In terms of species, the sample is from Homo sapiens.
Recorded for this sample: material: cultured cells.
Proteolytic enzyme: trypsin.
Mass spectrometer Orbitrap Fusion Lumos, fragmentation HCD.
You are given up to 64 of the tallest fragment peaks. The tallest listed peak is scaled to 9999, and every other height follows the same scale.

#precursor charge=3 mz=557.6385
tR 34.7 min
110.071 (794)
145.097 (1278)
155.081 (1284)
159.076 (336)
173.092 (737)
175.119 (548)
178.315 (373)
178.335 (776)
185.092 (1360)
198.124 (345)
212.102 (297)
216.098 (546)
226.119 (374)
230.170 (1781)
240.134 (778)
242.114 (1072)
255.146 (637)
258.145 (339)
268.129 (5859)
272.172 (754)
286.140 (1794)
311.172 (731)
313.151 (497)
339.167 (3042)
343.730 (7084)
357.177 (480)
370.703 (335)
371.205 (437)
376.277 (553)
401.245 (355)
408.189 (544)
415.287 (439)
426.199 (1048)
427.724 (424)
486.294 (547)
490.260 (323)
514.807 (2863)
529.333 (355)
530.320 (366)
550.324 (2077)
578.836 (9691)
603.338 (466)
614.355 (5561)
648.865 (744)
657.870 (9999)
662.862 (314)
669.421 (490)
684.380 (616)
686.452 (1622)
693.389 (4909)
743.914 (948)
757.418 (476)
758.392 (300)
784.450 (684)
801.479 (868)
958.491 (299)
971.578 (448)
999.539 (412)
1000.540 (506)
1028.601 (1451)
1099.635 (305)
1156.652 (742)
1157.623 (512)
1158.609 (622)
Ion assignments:
- y1, 175.119
- y2, 272.172
- y4, 686.452
- y4++, 343.730
- y5, 801.479
- y5++, 401.245
- y7, 971.578
- y7++, 486.294
- y8, 1028.601
- y8++, 514.807
- y9, 1099.635
- y9++, 550.324
- y10++, 578.836
- y11++, 614.355
- y12++, 657.870
- y13++, 693.389
- y14++, 743.914
- b2, 185.092
- b3, 286.140
- b4, 357.177
- y2-NH3, 255.146
- y4-NH3, 669.421
- y5-NH3, 784.450
- y12-H2O++, 648.865
- y13-H2O++, 684.380
- b3-H2O, 268.129
- b4-H2O, 339.167
- b5-H2O, 426.199
- a3, 258.145
- internal AT-CO, 145.097
- internal AT-H2O, 155.081
- internal AS, 159.076
- internal AT, 173.092
- internal SAG, 216.098
- internal GK[+229.1629], 415.287
- intact tag, 230.170
First choice: [+42.0106]-AATASAGAGGIDGK[+229.1629]PR 99%
Elemental formula: C67[13C]4H120N21[15N]O24
Calculated mass: 1669.8950 Da
Precursor mass error: -0.8 ppm
Matched intensity: 84%
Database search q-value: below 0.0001
Taxon: Homo sapiens
Precursor neutral mass: 1669.894 Da